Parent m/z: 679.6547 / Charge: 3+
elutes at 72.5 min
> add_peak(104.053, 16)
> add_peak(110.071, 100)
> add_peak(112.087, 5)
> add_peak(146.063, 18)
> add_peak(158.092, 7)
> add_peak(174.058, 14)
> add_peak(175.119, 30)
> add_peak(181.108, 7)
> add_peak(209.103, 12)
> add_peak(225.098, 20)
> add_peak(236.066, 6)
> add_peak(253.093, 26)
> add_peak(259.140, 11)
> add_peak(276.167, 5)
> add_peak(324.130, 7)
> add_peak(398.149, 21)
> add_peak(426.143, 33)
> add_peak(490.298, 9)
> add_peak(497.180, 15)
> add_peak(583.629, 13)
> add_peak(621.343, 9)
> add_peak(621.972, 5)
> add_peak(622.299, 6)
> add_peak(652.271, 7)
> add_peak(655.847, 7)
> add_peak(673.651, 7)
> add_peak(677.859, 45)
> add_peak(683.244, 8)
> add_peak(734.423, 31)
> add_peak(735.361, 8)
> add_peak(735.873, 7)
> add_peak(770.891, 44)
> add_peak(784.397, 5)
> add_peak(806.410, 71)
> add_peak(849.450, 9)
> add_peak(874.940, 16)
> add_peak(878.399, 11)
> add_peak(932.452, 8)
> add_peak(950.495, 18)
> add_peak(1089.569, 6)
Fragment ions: {"175.12": "y(1)", "276.17": "y(2)", "490.30": "y(4)", "621.34": "y(5)", "734.42": "y(6)", "849.45": "y(7)", "950.50": "y(8)", "677.86": "y(11)^2+", "770.89": "y(13)^2+", "806.41": "y(14)^2+", "874.94": "y(15)^2+", "583.63": "y(15)^3+", "932.45": "y(16)^2+", "621.97": "y(16)^3+", "174.06": "b(1)", "426.14": "b(3)", "497.18": "b(4)", "683.24": "b(6)", "652.27": "b(11)^2+", "158.09": "y(1)-NH3", "259.14": "y(2)-NH3", "1089.57": "y(9)-NH3", "146.06": "a(1)", "398.15": "a(3)", "673.65": "parent-H2O^3+", "181.11": "int(HA-CO)", "209.10": "int(HA)", "225.10": "int(DH-CO)", "253.09": "int(DH)", "324.13": "int(DHA)", "104.05": "M immonium", "110.07": "H immonium", "112.09": "R-NH3 immonium"}
Proposed sequence: (+42.01)-MDHAADTFRTDLMTITR
Match confidence: confident, 99%
PTMs: acetylation on the N-terminus
Molecular formula: C85H137N25O29S2
Cleavages seen: 12 of 16
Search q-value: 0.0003
Measured neutral mass: 2035.942 Da
Residues the ladder does not order: A5-D6, T7-R9, T14-I15

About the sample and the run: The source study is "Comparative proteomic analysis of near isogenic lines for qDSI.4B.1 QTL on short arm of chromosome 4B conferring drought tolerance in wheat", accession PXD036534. Taxonomy: Triticum aestivum. The sample: strain: near-isogenic line pair qDSI.4B.1-8; material: flag leaf; time: 7 days after anthesis; fraction: 8. The proteins underwent trypsin digestion. The measurements were made on Q Exactive HF.